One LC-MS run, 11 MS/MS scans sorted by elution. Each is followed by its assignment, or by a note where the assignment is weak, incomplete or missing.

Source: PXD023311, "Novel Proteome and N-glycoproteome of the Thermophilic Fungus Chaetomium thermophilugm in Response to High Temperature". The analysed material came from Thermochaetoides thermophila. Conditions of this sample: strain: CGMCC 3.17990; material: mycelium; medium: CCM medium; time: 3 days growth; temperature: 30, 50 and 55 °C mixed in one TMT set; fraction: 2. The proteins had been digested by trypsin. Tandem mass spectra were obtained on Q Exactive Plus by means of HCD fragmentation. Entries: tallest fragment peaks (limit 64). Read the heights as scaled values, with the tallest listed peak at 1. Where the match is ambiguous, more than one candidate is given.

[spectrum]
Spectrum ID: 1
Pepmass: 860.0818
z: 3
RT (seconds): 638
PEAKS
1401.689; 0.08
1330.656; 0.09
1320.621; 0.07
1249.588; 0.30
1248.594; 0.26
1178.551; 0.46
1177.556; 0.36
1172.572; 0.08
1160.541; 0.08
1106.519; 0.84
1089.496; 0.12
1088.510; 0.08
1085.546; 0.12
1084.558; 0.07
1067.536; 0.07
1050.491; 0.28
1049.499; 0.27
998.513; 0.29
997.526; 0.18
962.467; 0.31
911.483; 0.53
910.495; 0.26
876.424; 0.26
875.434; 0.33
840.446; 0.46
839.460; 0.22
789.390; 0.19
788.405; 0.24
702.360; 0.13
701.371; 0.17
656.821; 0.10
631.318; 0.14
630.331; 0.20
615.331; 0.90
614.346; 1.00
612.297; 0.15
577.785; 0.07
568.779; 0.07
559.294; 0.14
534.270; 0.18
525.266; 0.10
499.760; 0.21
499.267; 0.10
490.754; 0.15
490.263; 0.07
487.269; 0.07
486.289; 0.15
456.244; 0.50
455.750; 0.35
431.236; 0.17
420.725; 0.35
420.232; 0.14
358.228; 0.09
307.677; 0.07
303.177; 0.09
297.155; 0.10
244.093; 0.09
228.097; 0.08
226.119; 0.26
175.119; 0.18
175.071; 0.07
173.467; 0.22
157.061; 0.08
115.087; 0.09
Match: (+229.16)-QQQPQ(+0.98)ASSSSAAAGSSSSAAQQQR (favoured); alternatively (+229.16)-QQQ(+0.98)PQASSSSAAAGSSSSAAQQQR (outside chance)
Measured neutral mass: 2577.224 Da
Explained peaks (first sequence): int. SS-H2O (157.061) | int. SS (175.071) | y1 (175.119) | int. QP (226.119) | y2 (303.177) | b1 (358.228) | y3 (431.236) | b2 (486.289) | y4 (559.294) | b3 (614.346) | y5 (630.331) | y6 (701.371) | y7 (788.405) | b5 (840.446) | y8 (875.434) | b6 (911.483) | y9 (962.467) | b7 (998.513) | y10 (1049.499) | b8-H2O (1067.536) | b8 (1085.546) | y11-H2O (1088.510) | y11-NH3 (1089.496) | y11 (1106.519) | y12-NH3 (1160.541) | b9 (1172.572) | y12 (1177.556) | y12 isotope (1178.551) | y13 (1248.594) | y13 isotope (1249.588) | b11 (1330.656) | b12 (1401.689)

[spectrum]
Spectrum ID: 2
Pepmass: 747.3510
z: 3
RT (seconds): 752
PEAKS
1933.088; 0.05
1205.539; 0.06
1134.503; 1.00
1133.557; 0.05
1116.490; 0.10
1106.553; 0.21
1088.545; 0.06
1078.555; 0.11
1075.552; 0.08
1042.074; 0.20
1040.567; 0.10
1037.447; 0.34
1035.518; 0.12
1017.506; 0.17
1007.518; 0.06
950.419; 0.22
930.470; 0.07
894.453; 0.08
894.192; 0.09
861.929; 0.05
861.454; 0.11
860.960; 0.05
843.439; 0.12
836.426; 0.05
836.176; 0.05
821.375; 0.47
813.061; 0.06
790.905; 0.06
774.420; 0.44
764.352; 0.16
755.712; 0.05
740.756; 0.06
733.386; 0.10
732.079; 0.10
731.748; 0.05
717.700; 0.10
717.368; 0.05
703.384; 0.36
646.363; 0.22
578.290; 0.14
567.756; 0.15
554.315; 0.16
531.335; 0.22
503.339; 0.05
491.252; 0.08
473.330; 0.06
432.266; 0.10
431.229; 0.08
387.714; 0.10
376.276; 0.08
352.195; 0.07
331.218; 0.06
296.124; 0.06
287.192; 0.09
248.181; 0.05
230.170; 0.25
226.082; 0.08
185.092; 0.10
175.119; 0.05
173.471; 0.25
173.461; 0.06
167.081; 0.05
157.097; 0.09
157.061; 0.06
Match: (+229.16)-TTVN(+0.98)GASSSAPSEGGESTQSR (secure)
Measured neutral mass: 2239.031 Da
Order taken from the database: G15-E16, T18-S20
Explained peaks: int. PS-CO (157.097) | int. PS-H2O (167.081) | y1 (175.119) | int. PS (185.092) | whole tag (230.170) | b1 (331.218) | b2 (432.266) | y4 (491.252) | a3 (503.339) | b3 (531.335) | y11^2+ (567.756) | y5 (578.290) | b4 (646.363) | b5 (703.384) | y7 (764.352) | b6 (774.420) | y8 (821.375) | b7-H2O (843.439) | b7 (861.454) | b8-H2O (930.470) | y9 (950.419) | a9 (1007.518) | b9-H2O (1017.506) | b9 (1035.518) | y10 (1037.447) | a10 (1078.555) | b10-H2O (1088.545) | b10 (1106.553) | y11-H2O (1116.490) | y11 (1134.503) | y12 (1205.539)

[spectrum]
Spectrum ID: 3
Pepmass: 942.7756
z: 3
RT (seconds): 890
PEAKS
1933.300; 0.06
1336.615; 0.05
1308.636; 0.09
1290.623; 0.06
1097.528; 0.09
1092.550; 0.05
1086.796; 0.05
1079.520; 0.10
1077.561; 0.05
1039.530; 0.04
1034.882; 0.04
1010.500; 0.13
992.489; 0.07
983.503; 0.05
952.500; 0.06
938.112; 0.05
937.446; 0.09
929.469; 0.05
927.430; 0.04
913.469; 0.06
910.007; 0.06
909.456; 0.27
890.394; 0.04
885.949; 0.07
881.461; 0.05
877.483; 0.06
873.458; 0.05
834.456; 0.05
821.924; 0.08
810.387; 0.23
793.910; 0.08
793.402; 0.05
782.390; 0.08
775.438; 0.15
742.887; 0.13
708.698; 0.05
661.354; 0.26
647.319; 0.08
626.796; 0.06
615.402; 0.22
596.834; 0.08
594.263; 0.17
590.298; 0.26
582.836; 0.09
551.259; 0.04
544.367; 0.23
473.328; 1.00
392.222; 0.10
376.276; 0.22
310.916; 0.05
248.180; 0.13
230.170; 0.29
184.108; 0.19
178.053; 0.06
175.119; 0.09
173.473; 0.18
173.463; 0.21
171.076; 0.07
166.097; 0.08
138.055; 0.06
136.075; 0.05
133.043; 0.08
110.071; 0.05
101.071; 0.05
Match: (+229.16)-K(+229.16)ESSSSQEYTGQVC(+57.02)SN(+0.98)C(+57.02)GTTR picked at isotope +1 (favoured); alternatively (+229.16)-K(+229.16)ESSSSQEYTGQVC(+57.02)SNC(+57.02)GTTR picked at isotope +2 (outside chance)
Measured neutral mass: 2825.305 Da (M+1 peak)
Explained peaks (first sequence): imm. Q (101.071) | imm. C(cam) (133.043) | imm. Y (136.075) | y1 (175.119) | whole tag (230.170) | y5 (594.263) | b7^2+ (596.834) | b8^2+ (661.354) | b9^2+ (742.887) | b10^2+ (793.402) | b10^2+ isotope (793.910) | b11^2+ (821.924) | b12^2+ (885.949)

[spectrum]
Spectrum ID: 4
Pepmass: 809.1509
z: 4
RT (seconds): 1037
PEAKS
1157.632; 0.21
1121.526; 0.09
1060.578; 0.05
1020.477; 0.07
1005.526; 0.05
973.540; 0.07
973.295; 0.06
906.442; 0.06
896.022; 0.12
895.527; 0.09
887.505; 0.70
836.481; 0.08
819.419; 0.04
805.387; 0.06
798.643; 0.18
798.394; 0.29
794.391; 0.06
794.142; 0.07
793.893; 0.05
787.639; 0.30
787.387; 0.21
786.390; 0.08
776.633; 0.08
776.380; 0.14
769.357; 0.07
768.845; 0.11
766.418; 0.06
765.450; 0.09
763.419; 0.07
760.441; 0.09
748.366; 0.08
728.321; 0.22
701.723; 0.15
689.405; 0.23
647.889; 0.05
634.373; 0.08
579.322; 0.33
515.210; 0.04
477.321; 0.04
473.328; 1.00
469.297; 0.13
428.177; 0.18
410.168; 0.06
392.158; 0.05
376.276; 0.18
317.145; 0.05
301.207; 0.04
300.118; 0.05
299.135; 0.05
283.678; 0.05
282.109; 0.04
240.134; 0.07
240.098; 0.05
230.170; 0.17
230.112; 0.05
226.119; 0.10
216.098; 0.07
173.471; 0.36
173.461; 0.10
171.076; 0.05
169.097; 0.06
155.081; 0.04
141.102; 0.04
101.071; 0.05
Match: (+229.16)-NTTSN(+0.98)GTNTPSTSTEQPQPPTVEGNSK(+229.16) (favoured); alternatively (+229.16)-N(+0.98)TTSNGTNTPSTSTEQPQPPTVEGNSK(+229.16) (outside chance)
Measured neutral mass: 3232.574 Da
Explained peaks (first sequence): imm. Q (101.071) | whole tag (230.170) | y1 (376.276) | y9^2+ (579.322) | y4 (634.373) | b5 (748.366) | y5 (763.419) | b6-H2O (787.387) | b6 (805.387) | b7 (906.442) | b8 (1020.477) | y8 (1060.578) | b9 (1121.526) | y9 (1157.632)

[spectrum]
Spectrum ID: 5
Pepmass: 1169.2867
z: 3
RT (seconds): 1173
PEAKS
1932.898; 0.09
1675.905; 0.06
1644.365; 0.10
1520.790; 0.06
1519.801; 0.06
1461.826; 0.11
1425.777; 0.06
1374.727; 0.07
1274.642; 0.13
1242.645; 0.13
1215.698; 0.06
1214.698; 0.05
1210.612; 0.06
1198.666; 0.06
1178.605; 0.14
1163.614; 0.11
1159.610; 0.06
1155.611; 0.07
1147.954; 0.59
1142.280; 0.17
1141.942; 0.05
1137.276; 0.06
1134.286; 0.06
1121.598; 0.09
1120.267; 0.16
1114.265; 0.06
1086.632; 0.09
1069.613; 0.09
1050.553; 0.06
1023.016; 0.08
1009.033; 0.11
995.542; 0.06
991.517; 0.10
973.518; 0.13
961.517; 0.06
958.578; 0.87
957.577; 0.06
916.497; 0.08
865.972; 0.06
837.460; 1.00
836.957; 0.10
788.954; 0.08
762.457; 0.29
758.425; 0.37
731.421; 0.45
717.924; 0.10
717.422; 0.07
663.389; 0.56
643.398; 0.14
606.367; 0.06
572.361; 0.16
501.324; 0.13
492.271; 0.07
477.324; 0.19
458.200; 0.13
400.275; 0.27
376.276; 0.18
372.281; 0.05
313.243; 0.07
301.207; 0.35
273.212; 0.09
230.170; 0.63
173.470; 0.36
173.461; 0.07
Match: (+229.16)-AVTAADTTSGK(+229.16)PN(+0.98)GSQAM(+15.99)QQQPVVGETK(+229.16) (secure)
Measured neutral mass: 3504.838 Da
Order taken from the database: T7-K11, P12-N13, S15-Q16, M18-Q19, P22-V23
Explained peaks: whole tag (230.170) | a1 (273.212) | b1 (301.207) | a2 (372.281) | y1 (376.276) | b2 (400.275) | y2 (477.324) | b3 (501.324) | b4 (572.361) | y3 (606.367) | b5 (643.398) | y4 (663.389) | b11^2+ (731.421) | b6 (758.425) | y5 (762.457) | b13^2+ (837.460) | b14^2+ (865.972) | y7 (958.578) | b16^2+ (973.518) | b17^2+ (1009.033) | y17^2+ (1023.016) | y8-NH3 (1069.613) | y8 (1086.632) | parent-CH4SO^3+ (1147.954) | parent-NH3^3+ (1163.614) | b20^2+ (1210.612) | y9 (1214.698) | y9 isotope (1215.698) | b21^2+ (1274.642) | y22^2+ (1374.727) | b11 (1461.826)

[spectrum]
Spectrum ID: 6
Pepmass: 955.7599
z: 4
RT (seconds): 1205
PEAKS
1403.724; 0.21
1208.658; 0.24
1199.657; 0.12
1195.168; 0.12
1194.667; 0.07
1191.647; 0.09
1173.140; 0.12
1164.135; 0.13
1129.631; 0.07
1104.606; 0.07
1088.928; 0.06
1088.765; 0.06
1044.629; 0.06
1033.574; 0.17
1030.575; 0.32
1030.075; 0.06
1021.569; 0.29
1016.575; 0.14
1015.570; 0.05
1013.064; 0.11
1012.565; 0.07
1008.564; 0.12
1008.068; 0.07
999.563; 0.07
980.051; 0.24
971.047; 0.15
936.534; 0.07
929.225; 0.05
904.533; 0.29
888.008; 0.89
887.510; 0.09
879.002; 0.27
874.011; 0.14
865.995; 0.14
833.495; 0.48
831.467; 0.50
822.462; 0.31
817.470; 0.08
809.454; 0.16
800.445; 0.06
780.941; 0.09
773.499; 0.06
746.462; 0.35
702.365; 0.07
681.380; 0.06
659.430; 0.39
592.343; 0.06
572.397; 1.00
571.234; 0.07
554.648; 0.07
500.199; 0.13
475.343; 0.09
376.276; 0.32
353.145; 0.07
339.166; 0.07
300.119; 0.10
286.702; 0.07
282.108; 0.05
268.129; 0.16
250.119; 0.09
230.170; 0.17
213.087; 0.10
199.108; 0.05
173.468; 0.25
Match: (+229.16)-K(+229.16)ADRDQVSTTTLPSTPTSAPDSAEASSSPVK(+229.16) picked at isotope +1 (secure)
Measured neutral mass: 3819.010 Da (M+1 peak)
Order taken from the database: K1-D3, R4-D5, Q6-T10, P16-T17, P20-D21
Explained peaks: int. TP (199.108) | int. PD (213.087) | whole tag (230.170) | int. PDS-H2O (282.108) | y3^2+ (286.702) | int. PDS (300.119) | y1 (376.276) | y2 (475.343) | int. PDSAE (500.199) | b11^3+ (554.648) | int. PDSAEA (571.234) | y3 (572.397) | b12^3+ (592.343) | y4 (659.430) | y12^2+ (702.365) | y5 (746.462) | b3 (773.499) | b10^2+ (780.941) | b11-H2O^2+ (822.462) | b11^2+ (831.467) | y6 (833.495) | b12-H2O^2+ (879.002) | y7-NH3 (887.510) | b12^2+ (888.008) | y7 (904.533) | b13^2+ (936.534) | b14-H2O^2+ (971.047) | b14^2+ (980.051) | y8-H2O (1015.570) | y8-H2O isotope (1016.575) | b15-H2O^2+ (1021.569) | b15^2+ (1030.575) | y8 (1033.574) | b5 (1044.629) | y9 (1104.606) | b17^2+ (1129.631) | b18-H2O^2+ (1164.135) | b18^2+ (1173.140) | y10 (1191.647) | b19-H2O^2+ (1199.657) | b19^2+ (1208.658) | y12 (1403.724)

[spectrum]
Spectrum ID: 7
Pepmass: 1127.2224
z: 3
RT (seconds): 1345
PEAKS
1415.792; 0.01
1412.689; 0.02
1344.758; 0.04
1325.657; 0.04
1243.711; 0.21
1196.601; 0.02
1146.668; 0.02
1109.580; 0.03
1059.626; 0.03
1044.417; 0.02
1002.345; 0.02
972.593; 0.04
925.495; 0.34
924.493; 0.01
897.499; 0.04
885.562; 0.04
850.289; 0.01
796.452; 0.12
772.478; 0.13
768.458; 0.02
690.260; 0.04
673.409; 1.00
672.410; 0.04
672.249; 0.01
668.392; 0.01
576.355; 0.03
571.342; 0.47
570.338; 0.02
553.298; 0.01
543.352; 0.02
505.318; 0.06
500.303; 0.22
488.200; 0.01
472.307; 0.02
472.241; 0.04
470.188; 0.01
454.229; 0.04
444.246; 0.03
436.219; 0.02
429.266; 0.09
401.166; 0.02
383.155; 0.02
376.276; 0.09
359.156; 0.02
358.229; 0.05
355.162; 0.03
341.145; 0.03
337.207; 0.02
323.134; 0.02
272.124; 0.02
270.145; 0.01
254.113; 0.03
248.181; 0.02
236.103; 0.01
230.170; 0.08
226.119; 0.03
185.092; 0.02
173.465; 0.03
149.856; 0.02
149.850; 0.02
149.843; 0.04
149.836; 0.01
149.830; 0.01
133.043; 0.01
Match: (+229.16)-QAAAPQEPSSESSDC(+57.02)STATPSSSLVPAEK(+229.16) picked at isotope +2 (secure)
Measured neutral mass: 3378.645 Da (M+2 peak)
Order taken from the database: P8-S9, S13-T17
Explained peaks: imm. C(cam) (133.043) | int. PS (185.092) | int. PQ (226.119) | whole tag (230.170) | int. PSS-H2O (254.113) | int. ATP (270.145) | int. PSS (272.124) | y4^2+ (337.207) | int. PQE (355.162) | b1 (358.229) | int. PSSS (359.156) | y1 (376.276) | int. EPSS (401.166) | b2 (429.266) | int. PSSSL (472.241) | a3 (472.307) | int. PSSES (488.200) | b3 (500.303) | y2 (505.318) | b4 (571.342) | y3 (576.355) | b5 (668.392) | y4 (673.409) | a6 (768.458) | y5 (772.478) | b6 (796.452) | y6 (885.562) | a7 (897.499) | b7 (925.495) | y7 (972.593) | y8 (1059.626) | b9 (1109.580) | y9 (1146.668) | b10 (1196.601) | y10 (1243.711) | b11 (1325.657) | y11 (1344.758) | b12 (1412.689) | y12 (1415.792)

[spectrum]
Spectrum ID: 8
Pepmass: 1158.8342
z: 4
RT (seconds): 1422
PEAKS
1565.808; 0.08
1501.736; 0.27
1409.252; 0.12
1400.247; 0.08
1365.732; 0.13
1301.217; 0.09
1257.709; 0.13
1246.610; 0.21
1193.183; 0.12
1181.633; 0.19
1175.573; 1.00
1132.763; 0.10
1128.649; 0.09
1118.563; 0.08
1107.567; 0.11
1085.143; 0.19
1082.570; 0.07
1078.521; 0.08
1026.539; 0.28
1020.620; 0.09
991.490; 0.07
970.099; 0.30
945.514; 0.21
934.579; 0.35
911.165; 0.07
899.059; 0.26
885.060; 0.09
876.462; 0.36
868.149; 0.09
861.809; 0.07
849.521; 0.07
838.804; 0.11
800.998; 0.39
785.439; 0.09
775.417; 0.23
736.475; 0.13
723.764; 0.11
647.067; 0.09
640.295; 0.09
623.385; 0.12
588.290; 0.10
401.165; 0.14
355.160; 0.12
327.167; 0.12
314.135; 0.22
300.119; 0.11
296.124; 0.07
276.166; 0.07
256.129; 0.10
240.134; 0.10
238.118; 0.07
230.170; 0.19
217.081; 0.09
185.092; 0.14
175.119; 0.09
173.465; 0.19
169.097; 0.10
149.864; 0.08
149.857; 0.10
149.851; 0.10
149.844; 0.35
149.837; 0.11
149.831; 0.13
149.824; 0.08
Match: (+229.16)-K(+229.16)STK(+229.16)PIEEPVAATESEESESPTDPSAAPSDTPSMALTR picked at isotope +1 (probable)
Measured neutral mass: 4631.308 Da (M+1 peak)
Order taken from the database: K1-K4, P5-E7, P21-D23, P24-A26, P32-L36
Explained peaks: int. AP (169.097) | y1 (175.119) | int. SP (185.092) | int. ES (217.081) | whole tag (230.170) | int. PSA-H2O (238.118) | int. AAP (240.134) | int. PSA (256.129) | y2 (276.166) | int. ESP-H2O (296.124) | int. DPS (300.119) | int. ESP (314.135) | int. PSAA (327.167) | int. SESP (401.165) | y11^2+ (588.290) | b11^3+ (623.385) | b12^3+ (647.067) | b14^3+ (723.764) | b7^2+ (736.475) | y7 (775.417) | b8^2+ (800.998) | b17^3+ (838.804) | b9^2+ (849.521) | y8 (876.462) | b10^2+ (899.059) | b11^2+ (934.579) | b12^2+ (970.099) | y9 (991.490) | b13^2+ (1020.620) | y10 (1078.521) | b14^2+ (1085.143) | b15^2+ (1128.649) | b4 (1132.763) | y11 (1175.573) | b16^2+ (1193.183) | y12 (1246.610) | b17^2+ (1257.709) | b18^2+ (1301.217) | b19^2+ (1365.732) | b20-H2O^2+ (1400.247) | b20^2+ (1409.252) | y15 (1501.736) | b23^2+ (1565.808)

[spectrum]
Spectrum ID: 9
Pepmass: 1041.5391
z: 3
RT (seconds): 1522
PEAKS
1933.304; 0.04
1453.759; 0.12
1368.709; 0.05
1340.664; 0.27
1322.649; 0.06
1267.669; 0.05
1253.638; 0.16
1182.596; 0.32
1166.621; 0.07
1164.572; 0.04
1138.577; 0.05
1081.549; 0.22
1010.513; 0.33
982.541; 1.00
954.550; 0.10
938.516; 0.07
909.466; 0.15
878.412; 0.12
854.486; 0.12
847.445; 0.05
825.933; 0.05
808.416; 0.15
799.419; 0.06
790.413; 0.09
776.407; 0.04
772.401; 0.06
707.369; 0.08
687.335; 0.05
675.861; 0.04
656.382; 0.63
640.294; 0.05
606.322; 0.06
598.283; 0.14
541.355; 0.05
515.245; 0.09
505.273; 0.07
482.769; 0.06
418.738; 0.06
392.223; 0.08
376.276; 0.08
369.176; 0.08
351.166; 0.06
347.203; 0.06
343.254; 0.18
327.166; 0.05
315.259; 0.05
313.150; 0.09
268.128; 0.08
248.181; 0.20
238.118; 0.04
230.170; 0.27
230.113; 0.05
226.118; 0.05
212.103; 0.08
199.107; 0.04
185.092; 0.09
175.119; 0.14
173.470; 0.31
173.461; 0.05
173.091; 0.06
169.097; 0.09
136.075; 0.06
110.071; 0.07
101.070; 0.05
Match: (+229.16)-LPTDPTQPSTTQTALSATATTTTTSAATR picked at isotope +1 (secure)
Measured neutral mass: 3121.595 Da (M+1 peak)
Order taken from the database: P2-T3, P5-T6, P8-S9, Q12-A14, S25-A26, A27-T28
Explained peaks: imm. Q (101.070) | int. TA (173.091) | y1 (175.119) | int. PS (185.092) | int. PT (199.107) | int. TQ-H2O (212.103) | int. QP (226.118) | int. TQ (230.113) | whole tag (230.170) | int. QPS (313.150) | a1 (315.259) | int. PTQ (327.166) | b1 (343.254) | y3 (347.203) | y5 (505.273) | int. PSTTQ (515.245) | b3 (541.355) | y6 (606.322) | int. PTDPTQ (640.294) | b4 (656.382) | y7 (707.369) | y8-H2O (790.413) | y8 (808.416) | b6 (854.486) | y9 (909.466) | a7 (954.550) | b7 (982.541) | y10 (1010.513) | y11 (1081.549) | b9 (1166.621) | y12 (1182.596) | y13 (1253.638) | b10 (1267.669) | y14-H2O (1322.649) | y14 (1340.664) | b11 (1368.709) | y15 (1453.759)

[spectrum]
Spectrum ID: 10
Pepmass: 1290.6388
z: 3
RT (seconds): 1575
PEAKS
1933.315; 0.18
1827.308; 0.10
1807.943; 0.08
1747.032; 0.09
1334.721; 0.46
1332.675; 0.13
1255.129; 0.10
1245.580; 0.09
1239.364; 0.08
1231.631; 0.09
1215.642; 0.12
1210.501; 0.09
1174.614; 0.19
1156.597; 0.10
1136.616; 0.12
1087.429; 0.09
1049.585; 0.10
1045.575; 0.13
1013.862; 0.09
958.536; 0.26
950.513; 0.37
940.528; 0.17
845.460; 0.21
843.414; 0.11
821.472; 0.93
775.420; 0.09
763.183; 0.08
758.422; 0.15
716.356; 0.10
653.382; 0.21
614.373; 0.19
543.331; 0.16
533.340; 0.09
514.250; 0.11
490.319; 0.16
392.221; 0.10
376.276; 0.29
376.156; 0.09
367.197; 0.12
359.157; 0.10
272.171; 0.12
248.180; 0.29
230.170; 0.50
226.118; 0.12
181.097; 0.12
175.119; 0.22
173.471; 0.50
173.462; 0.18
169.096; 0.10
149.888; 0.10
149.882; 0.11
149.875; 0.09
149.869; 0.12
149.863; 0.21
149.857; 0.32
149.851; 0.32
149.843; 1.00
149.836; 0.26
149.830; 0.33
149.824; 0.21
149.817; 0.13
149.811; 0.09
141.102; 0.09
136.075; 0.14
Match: (+229.16)-EAIAGSSISEGTN(+0.98)GQAVTSDTAADAPTSVEPAYNK(+229.16) picked at isotope +1 (favoured); alternatively (+229.16)-EAIAGSSISEGTNGQAVTSDTAADAPTSVEPAYNK(+229.16) picked at isotope +2 (outside chance)
Measured neutral mass: 3868.895 Da (M+1 peak)
Explained peaks (first sequence): imm. Y (136.075) | whole tag (230.170) | int. DTAA (359.157) | y1 (376.276) | y2 (490.319) | int. PTSVE (514.250) | b3 (543.331) | b4 (614.373) | y3 (653.382) | b6 (758.422) | y5 (821.472) | b7 (845.460) | b8-H2O (940.528) | y6 (950.513) | b8 (958.536) | b9 (1045.575) | y7 (1049.585) | y8 (1136.616) | b10-H2O (1156.597) | b10 (1174.614) | b11 (1231.631) | b12 (1332.675) | y10 (1334.721)

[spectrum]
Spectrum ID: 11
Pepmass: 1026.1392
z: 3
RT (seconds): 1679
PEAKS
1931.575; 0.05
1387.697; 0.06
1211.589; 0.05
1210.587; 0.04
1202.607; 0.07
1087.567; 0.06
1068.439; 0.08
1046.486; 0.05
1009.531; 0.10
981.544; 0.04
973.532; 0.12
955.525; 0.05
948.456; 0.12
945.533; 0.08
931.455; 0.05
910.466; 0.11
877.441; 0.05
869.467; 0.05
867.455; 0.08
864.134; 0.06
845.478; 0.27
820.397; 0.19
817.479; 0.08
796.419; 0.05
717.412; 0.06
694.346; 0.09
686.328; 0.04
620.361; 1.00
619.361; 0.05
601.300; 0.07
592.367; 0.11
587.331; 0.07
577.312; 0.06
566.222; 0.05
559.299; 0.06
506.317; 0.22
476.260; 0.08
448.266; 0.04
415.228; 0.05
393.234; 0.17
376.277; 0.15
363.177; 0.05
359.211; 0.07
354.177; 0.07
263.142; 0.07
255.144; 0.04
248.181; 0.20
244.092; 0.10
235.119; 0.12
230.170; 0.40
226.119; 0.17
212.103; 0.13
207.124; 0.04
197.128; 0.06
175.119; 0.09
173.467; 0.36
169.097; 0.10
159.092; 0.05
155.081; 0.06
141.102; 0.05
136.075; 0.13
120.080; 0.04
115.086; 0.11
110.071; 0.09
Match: (+229.16)-YLNPQQNDNAM(+15.99)DTDPHAGLTQDQIM picked at isotope +1 (probable)
Measured neutral mass: 3075.396 Da (M+1 peak)
Order taken from the database: N9-D14, P15-Q23, I24-M25
Explained peaks: imm. H (110.071) | imm. Y (136.075) | whole tag (230.170) | y2 (263.142) | int. PQQ (354.177) | int. PHAG (363.177) | b1 (393.234) | int. PHAGL (476.260) | b2 (506.317) | int. PHAGLT (577.312) | a3 (592.367) | b3 (620.361) | b4 (717.412) | a5 (817.479) | b5 (845.478) | a6 (945.533) | b6-H2O (955.525) | b6 (973.532) | b7 (1087.567) | b8 (1202.607) | y11 (1210.587) | y11 isotope (1211.589)